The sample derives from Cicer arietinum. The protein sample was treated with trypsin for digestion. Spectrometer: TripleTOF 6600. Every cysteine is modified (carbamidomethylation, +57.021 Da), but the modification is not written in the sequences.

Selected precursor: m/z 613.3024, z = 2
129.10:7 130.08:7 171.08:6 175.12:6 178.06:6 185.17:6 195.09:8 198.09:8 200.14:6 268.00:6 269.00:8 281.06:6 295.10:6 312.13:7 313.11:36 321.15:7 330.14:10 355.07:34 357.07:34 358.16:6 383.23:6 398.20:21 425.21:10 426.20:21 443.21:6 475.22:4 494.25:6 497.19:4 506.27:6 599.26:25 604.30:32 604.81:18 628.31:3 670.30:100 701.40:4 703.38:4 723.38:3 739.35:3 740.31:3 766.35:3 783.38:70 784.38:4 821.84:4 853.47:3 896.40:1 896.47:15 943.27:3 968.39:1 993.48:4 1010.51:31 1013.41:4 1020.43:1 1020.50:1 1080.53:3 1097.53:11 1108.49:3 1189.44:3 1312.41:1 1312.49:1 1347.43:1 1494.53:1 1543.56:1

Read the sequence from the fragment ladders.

Precursor neutral mass is 1224.590 Da (m/z 613.3024, charge state 2+).

The y series is read from the C-terminus and starts from water plus a proton (19.018):
y1 175.12: +156.10 = R
y? 599.26: +424.14 = residues not identified by this step
y? 670.30: +71.04 = A
y? 783.38: +113.08 = L/I
y? 896.47: +113.09 = L/I
y? 1010.51: +114.04 = N
y? 1097.53: +87.02 = S
The gap from the last y ion to the whole peptide (MH+) is 128.07, which corresponds to Q

From these steps alone: QSNLLA[424.14]R. L = Leu or Ile.

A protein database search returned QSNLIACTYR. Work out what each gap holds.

C(+57.02)TY accounts for the 424.14 gap (calc. 424.142).
Total: 1224.592 Da calculated, 1224.590 Da from the precursor.

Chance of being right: 0.99
Labelled peaks:
175.12 y1
198.09 b2-H2O
312.13 b3-H2O
313.11 b3-NH3
321.15 y2-NH3
330.14 b3
425.21 b4-H2O
426.20 b4-NH3
599.26 y4
604.30 precursor-H2O++
670.30 y5
766.35 y6-NH3
783.38 y6
896.47 y7
993.48 y8-NH3
1010.51 y8
1080.53 y9-NH3
1097.53 y9